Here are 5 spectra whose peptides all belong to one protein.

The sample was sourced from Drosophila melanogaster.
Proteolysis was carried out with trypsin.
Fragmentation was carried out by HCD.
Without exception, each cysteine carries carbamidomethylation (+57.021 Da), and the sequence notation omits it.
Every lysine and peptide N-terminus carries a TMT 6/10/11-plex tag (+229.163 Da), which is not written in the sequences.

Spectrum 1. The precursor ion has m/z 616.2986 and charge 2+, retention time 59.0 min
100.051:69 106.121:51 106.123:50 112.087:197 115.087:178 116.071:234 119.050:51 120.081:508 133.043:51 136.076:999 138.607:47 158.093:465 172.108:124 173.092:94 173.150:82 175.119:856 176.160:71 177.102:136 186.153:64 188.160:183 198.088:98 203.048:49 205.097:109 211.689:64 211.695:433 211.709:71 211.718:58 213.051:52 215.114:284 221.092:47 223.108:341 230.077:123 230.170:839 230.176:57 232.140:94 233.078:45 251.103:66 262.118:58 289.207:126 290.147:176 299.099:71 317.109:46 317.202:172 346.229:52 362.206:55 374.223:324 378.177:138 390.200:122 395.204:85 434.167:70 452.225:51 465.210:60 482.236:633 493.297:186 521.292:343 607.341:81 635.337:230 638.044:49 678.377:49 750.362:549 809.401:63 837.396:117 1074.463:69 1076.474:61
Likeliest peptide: SGFNDSYGR (confidence 99%)
Annotated peaks:
  112.087 Imm-R-NH3
  120.081 Imm-F
  136.076 Imm-Y
  158.093 y1-NH3
  175.119 y1
  177.102 internal GF-CO
  205.097 internal GF
  215.114 y2-NH3
  221.092 internal YG
  223.108 internal SY-CO
  230.077 internal ND
  230.170 tag ion
  232.140 y2
  251.103 internal SY
  262.118 internal FN
  289.207 a1
  299.099 internal NDS-H2O
  317.109 internal NDS
  317.202 b1
  346.229 a2
  374.223 b2
  378.177 y3-NH3
  395.204 y3
  434.167 internal GFND
  465.210 y4-NH3
  482.236 y4
  493.297 a3
  521.292 b3
  607.341 a4
  635.337 b4
  750.362 b5
  809.401 a6
  837.396 b6

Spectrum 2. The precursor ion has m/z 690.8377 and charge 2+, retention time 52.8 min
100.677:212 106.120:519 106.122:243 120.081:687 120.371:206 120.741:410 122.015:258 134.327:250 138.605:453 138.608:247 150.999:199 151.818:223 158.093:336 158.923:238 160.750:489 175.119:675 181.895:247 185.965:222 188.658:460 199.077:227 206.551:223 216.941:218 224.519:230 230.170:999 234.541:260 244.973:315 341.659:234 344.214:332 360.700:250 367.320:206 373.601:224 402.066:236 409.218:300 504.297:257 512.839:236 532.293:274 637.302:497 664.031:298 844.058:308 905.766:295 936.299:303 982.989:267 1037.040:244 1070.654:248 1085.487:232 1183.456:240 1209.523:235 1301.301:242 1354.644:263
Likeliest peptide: NTSPDGGNFSR (confidence 98%)
Annotated peaks:
  120.081 Imm-F
  158.093 y1-NH3
  175.119 y1
  230.170 tag ion
  344.214 b1
  409.218 y3
  504.297 a3
  532.293 b3
  637.302 y6

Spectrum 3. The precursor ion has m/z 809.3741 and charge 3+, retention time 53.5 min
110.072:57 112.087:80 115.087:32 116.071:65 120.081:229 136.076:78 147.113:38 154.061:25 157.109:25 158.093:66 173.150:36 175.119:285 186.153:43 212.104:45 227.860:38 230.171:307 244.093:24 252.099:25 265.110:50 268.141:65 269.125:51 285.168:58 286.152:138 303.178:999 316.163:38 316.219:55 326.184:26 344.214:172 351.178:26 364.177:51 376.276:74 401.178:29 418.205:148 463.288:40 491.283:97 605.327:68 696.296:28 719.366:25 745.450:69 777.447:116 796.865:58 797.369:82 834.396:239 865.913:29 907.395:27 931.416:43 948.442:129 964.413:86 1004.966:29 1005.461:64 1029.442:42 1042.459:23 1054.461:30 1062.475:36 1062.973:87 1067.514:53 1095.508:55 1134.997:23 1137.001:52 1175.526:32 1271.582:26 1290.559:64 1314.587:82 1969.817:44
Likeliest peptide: NFNNDNFPNRGPNYDDQR (confidence 99%)
Annotated peaks:
  112.087 Imm-R-NH3
  120.081 Imm-F
  136.076 Imm-Y
  157.109 y1-H2O
  158.093 y1-NH3
  175.119 y1
  212.104 internal PN
  230.171 tag ion
  244.093 internal DQ
  269.125 internal GPN
  285.168 y2-H2O
  286.152 y2-NH3
  303.178 y2
  316.219 a1
  344.214 b1
  401.178 y3-NH3
  418.205 y3
  463.288 a2
  491.283 b2
  605.327 b3
  696.296 y5
  719.366 b4
  796.865 y13++
  797.369 y13++ M+1
  834.396 b5
  865.913 b13++
  907.395 y7
  931.416 b6-NH3
  948.442 b6
  964.413 y8
  1004.966 b15++
  1005.461 b15++ M+1
  1062.475 b16++
  1062.973 b16++ M+1
  1067.514 a7
  1095.508 b7
  1175.526 b8-NH3
  1314.587 y11-NH3

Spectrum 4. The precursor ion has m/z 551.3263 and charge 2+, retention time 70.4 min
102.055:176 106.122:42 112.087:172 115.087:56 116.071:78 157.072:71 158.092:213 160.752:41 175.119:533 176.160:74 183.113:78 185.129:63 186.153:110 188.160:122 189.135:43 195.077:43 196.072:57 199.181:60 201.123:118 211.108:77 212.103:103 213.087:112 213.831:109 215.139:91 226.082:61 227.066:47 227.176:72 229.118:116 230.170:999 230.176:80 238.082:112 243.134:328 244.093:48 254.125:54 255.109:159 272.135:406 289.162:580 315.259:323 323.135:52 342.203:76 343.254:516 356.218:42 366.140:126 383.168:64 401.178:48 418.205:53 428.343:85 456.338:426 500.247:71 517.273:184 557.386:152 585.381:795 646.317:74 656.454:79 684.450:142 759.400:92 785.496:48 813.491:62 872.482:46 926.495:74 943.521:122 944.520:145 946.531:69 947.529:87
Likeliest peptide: LLEVENR (confidence 99%)
Annotated peaks:
  102.055 Imm-E
  112.087 Imm-R-NH3
  158.092 y1-NH3
  175.119 y1
  201.123 internal EV-CO
  211.108 internal EV-H2O
  215.139 internal LE-CO
  226.082 internal EN-H2O
  229.118 internal EV
  230.170 tag ion
  243.134 internal LE
  244.093 internal EN
  272.135 y2-NH3
  289.162 y2
  315.259 a1
  342.203 internal LEV
  343.254 b1
  401.178 y3-NH3
  418.205 y3
  428.343 a2
  456.338 b2
  500.247 y4-NH3
  517.273 y4
  557.386 a3
  585.381 b3
  646.317 y5
  656.454 a4
  684.450 b4
  759.400 y6
  785.496 a5
  813.491 b5

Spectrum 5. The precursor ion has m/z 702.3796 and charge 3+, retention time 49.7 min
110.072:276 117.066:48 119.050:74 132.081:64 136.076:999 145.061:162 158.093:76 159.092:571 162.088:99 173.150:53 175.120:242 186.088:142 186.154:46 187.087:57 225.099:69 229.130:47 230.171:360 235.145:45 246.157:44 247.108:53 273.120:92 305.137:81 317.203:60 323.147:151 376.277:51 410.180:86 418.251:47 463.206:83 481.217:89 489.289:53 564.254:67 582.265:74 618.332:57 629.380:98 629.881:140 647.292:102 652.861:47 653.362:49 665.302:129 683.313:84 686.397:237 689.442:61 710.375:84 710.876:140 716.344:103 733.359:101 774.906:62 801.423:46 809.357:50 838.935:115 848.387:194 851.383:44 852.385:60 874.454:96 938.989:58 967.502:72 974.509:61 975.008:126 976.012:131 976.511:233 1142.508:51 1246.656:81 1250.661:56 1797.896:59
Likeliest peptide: STAEDDVKDQQAIAR (confidence 99%)
Annotated peaks:
  158.093 y1-NH3
  175.120 y1
  229.130 y2-NH3
  230.171 tag ion
  246.157 y2
  317.203 b1
  418.251 b2
  489.289 b3
  618.332 b4
  629.380 y9++
  629.881 y9++ M+1
  652.861 b8++
  653.362 b8++ M+1
  686.397 y6
  710.375 b9++
  710.876 b9++ M+1
  733.359 b5
  801.423 y7
  848.387 b6

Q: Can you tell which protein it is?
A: LD23647p (Dmel\CG5787, Q9VK59).

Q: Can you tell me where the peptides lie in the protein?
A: NTSPDGGNFSR (76-86), LLEVENR (154-160), NFNNDNFPNRGPNYDDQR (249-266), SGFNDSYGR (267-275), STAEDDVKDQQAIAR (899-913).

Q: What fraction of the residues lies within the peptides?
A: 60 of 950 amino acid residues (6%).